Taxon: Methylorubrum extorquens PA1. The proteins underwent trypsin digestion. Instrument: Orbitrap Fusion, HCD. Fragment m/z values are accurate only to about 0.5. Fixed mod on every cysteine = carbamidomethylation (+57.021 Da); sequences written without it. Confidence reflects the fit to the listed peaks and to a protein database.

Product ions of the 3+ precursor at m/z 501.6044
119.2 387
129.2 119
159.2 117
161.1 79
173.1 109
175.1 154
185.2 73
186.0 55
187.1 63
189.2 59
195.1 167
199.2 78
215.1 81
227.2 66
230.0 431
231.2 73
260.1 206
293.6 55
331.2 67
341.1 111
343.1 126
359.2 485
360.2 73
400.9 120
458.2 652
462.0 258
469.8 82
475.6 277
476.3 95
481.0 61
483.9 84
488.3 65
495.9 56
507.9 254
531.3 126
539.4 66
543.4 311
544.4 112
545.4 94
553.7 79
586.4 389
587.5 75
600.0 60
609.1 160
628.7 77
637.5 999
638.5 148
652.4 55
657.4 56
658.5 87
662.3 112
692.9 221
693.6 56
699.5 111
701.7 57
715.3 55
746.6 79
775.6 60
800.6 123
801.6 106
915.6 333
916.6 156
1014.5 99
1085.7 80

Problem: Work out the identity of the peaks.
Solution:
mz,ion
175.1,y1
359.2,y3
586.4,y5
699.5,y6
800.6,y7
400.9,y7++
915.6,y8
1014.5,y9
507.9,y9++
1085.7,y10
543.4,y10++
609.1,y11++
637.5,y12++
230.0,b2
600.0,y11-H2O++
343.1,b7-H2O++
458.2,y4 or y8++
360.2,y3 M+1
587.5,y5 M+1
916.6,y8 M+1

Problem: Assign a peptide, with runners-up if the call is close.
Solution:
- TQGMAVDTIKVPSR: secure, 99%

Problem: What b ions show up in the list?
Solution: b2.